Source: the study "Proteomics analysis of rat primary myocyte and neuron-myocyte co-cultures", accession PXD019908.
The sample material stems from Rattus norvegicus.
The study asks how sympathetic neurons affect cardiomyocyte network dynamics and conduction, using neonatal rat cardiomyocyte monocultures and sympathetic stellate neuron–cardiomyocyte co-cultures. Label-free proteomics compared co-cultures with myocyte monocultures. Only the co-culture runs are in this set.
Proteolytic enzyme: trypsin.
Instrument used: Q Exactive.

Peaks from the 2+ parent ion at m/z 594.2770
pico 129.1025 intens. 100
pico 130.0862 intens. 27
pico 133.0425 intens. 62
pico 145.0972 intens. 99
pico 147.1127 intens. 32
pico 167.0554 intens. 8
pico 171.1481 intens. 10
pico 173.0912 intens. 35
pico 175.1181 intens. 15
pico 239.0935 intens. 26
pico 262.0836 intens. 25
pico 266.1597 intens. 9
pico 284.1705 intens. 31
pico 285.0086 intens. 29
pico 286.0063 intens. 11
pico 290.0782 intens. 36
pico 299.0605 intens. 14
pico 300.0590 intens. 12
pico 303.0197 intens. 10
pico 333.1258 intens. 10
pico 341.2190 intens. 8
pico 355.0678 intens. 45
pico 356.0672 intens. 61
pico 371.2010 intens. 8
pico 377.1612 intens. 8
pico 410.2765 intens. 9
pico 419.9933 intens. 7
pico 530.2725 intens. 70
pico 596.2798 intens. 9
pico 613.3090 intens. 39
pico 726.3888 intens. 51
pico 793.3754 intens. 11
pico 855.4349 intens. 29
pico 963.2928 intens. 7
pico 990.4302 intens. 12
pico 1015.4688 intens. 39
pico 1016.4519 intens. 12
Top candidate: TAC[+57.0215]EINQSHK - 99%
Mods: carbamidomethylation on C3
Molecular formula: C47H78N16O18S
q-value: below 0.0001
Peak labels:
- 129.1025: y_1-H2O+
- 130.0862: y_1-NH3+
- 133.0425: immonium C(cam)
- 145.0972: a_2+
- 147.1127: y_1+
- 173.0912: b_2+
- 266.1597: y_2-H2O+
- 284.1705: y_2+
- 333.1258: b_3+
- 371.2010: y_3+
- 596.2798: y_5-NH3+
- 613.3090: y_5+
- 726.3888: y_6+
- 855.4349: y_7+
- 1015.4688: y_8+